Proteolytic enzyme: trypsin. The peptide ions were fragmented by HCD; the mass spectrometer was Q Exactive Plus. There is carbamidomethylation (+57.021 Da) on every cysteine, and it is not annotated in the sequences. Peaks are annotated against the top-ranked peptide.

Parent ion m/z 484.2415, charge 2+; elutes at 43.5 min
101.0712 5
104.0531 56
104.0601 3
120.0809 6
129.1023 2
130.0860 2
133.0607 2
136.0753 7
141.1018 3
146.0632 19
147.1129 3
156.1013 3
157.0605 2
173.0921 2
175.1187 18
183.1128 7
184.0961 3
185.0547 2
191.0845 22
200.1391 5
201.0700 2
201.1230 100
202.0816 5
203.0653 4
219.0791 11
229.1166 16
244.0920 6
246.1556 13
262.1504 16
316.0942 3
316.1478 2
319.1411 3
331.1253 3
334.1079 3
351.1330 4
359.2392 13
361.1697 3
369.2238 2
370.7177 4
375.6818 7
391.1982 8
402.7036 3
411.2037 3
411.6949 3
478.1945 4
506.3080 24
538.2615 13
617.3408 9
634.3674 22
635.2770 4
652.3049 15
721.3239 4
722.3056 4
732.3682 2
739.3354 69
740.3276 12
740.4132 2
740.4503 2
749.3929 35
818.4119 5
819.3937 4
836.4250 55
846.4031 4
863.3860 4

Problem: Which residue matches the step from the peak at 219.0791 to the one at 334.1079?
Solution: The distance between the peaks is 115.0288, which fits the residue mass of aspartate (D), 115.0269.

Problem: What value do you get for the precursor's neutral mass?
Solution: 966.468 Da, which is the difference m/z − 1.00728 multiplied by 2.

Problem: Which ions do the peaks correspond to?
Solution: {"175.12": "y1", "246.16": "y2", "359.24": "y3", "506.31": "y4", "634.37": "y5", "749.39": "y6", "836.43": "y7", "219.08": "b2", "334.11": "b3", "617.34": "y5-NH3", "732.37": "y6-NH3", "818.41": "y7-H2O", "819.39": "y7-NH3", "201.07": "b2-H2O", "316.09": "b3-H2O", "191.08": "a2", "185.05": "int SD-H2O", "203.07": "int SD", "244.09": "int DQ", "331.13": "int SDQ", "478.19": "int SDQF", "101.07": "imm. Q", "104.05": "imm. M", "120.08": "imm. F"}

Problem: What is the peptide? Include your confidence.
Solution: MSDQFIAR
P(correct): 0.90

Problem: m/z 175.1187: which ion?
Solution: It is y1 at m/z 175.1187: the last residue (R), charge 1+.

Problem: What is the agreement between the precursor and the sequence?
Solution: Error in ppm: +9.4 (calculated m/z 484.2369).

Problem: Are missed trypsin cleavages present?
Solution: None present.

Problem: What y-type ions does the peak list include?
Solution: y1, y2, y3, y4, y5, y6 and y7.